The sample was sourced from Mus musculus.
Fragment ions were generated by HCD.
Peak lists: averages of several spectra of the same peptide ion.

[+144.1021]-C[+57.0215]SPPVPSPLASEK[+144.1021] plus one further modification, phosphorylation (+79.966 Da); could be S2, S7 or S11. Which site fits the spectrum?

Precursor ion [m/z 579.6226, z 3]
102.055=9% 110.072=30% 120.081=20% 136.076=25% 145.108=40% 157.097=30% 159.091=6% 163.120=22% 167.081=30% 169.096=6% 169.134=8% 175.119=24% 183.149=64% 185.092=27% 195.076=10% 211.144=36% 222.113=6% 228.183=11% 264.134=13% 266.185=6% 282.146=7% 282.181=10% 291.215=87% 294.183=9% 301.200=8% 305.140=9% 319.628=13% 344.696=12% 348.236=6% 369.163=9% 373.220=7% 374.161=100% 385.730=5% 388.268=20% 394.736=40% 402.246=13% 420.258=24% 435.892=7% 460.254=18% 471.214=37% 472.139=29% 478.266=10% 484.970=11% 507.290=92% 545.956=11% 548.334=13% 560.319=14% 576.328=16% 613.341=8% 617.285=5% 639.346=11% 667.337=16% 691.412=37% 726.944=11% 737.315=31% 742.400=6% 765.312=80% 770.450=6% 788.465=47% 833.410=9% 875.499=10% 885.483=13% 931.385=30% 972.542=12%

The site is S2, and the peptide is written [+144.1021]-C[+57.0215]S[+79.9663]PPVPSPLASEK[+144.1021]. The modification must be on S2, not on S7, to fit b2 at 472.139, b5 at 765.312 and y8 at 972.542. Agreement with y3 at 507.290, b5 at 765.312 and y6 at 788.465 is found for S2 but not for S11.

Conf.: 99%
Peak annotations:
  374.161 b2-H3PO4
  507.290 y3
  291.215 y1
  765.312 b5
  183.149 PL-CO internal
  788.465 y6
  394.736 y6²⁺
  145.108 cleaved tag
  691.412 y5
  471.214 b3-H3PO4
  211.144 PL internal
  737.315 a5
  167.081 PS-H2O internal
  157.097 PS-CO internal
  931.385 b7-H2O
  472.139 b2
  185.092 PS internal
  420.258 y2
  576.328 y10-NH3²⁺
  667.337 b5-H3PO4
  560.319 y4-H2O
  264.134 PSP-H2O internal
  402.246 y2-H2O
  972.542 y8
  875.499 y7
  282.181 PLA internal
  478.266 y8-NH3²⁺
  294.183 PPV internal
  305.140 b1
  102.055 imm(E)
  282.146 PSP internal
  770.450 y6-H2O
  385.730 y6-H2O²⁺